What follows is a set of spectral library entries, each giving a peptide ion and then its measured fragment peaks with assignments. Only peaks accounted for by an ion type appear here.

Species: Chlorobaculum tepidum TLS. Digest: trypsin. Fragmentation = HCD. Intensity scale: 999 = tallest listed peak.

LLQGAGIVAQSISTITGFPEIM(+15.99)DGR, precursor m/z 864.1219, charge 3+
187.144	92	TI-CO internal
199.108	65	PE-CO internal
199.180	271	a_2
200.103	80	AQ internal
215.139	88	TI internal
227.102	165	PE internal
227.175	167	b_2
232.140	545	y_2
242.150	134	LQ internal
299.171	166	LQG internal
347.167	93	y_3
355.234	158	b_3
384.261	90	a_4
412.256	163	b_4
417.194	295	y_7 2+
483.292	86	b_5
494.203	105	y_4
523.287	75	b_6-NH3
540.314	97	b_6
543.288	126	y_5-CH4SO
607.288	157	y_5
625.403	108	a_7
653.398	213	b_7
672.331	66	y_6-CH4SO
736.330	75	y_6
752.465	210	b_8
769.383	892	y_7-CH4SO
823.503	104	b_9
833.381	999	y_7
916.451	187	y_8-CH4SO
951.563	93	b_10
973.472	677	y_9-CH4SO
980.449	197	y_8
1020.583	189	b_11-H2O
1037.471	455	y_9
1038.593	114	b_11
1074.519	816	y_10-CH4SO
1133.667	63	b_12-H2O
1138.518	601	y_10
1187.601	119	y_11-CH4SO
1251.599	87	y_11
1375.680	182	y_13-CH4SO
1439.683	105	y_13
Reliability: very high, 99%

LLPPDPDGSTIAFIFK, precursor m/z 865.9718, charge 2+
199.180	296	a_2
227.175	182	b_2
276.171	156	y_2-H2O
294.181	858	y_2
310.140	684	PPD internal
407.265	166	y_3
522.220	223	PPDPD internal
554.334	158	y_4
598.322	196	y_11 2+
598.823	202	y_11 2+ 13C
625.372	160	y_5
752.887	867	y_14 2+
753.389	999	y_14 2+ 13C
983.555	213	y_9
1195.636	455	y_11
1407.722	85	y_13
1408.716	113	y_13 13C
Reliability: very high, 99%